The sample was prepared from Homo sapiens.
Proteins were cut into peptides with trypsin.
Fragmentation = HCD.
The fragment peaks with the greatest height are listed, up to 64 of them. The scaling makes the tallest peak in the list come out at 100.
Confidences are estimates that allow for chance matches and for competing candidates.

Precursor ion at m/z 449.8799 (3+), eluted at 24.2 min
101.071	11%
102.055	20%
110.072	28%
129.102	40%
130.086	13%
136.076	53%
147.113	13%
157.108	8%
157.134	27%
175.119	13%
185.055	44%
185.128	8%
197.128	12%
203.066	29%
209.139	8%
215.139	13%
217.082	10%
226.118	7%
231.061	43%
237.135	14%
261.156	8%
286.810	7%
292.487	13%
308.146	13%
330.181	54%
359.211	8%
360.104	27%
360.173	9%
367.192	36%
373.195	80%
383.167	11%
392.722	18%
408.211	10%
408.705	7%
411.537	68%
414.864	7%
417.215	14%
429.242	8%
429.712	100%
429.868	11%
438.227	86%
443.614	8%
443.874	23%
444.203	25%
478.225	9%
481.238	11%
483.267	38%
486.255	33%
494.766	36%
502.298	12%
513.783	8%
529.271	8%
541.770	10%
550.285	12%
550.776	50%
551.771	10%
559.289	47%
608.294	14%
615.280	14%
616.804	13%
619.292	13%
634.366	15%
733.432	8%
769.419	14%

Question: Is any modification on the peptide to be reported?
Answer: Yep: carbamidomethylation on C6.

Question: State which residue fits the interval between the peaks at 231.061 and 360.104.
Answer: The distance between the peaks is 129.043, which fits the residue mass of glutamate (E), 129.043.

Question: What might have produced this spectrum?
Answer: DDEIPC[Carbamidomethyl]RRMR
Confidence in the match: 99%

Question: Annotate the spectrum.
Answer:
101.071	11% unassigned
102.055	20% E immonium
110.072	28% unassigned
129.102	40% unassigned
130.086	13% unassigned
136.076	53% unassigned
147.113	13% unassigned
157.108	8% y1-H2O
157.134	27% unassigned
175.119	13% y1
185.055	44% unassigned
185.128	8% unassigned
197.128	12% unassigned
203.066	29% a2
209.139	8% unassigned
215.139	13% unassigned
217.082	10% unassigned
226.118	7% unassigned
231.061	43% b2
237.135	14% unassigned
261.156	8% unassigned
286.810	7% unassigned
292.487	13% unassigned
308.146	13% unassigned
330.181	54% y7+++
359.211	8% unassigned
360.104	27% b3
360.173	9% unassigned
367.192	36% unassigned
373.195	80% y8+++
383.167	11% unassigned
392.722	18% unassigned
408.211	10% unassigned
408.705	7% unassigned
411.537	68% y9+++
414.864	7% unassigned
417.215	14% unassigned
429.242	8% unassigned
429.712	100% y6-NH3++
429.868	11% unassigned
438.227	86% y6++
443.614	8% unassigned
443.874	23% parent-H2O+++
444.203	25% parent-NH3+++
478.225	9% unassigned
481.238	11% unassigned
483.267	38% unassigned
486.255	33% y7-NH3++
494.766	36% y7++
502.298	12% unassigned
513.783	8% unassigned
529.271	8% unassigned
541.770	10% unassigned
550.285	12% y8-H2O++
550.776	50% y8-NH3++
551.771	10% unassigned
559.289	47% y8++
608.294	14% y9-NH3++
615.280	14% unassigned
616.804	13% y9++
619.292	13% unassigned
634.366	15% unassigned
733.432	8% unassigned
769.419	14% unassigned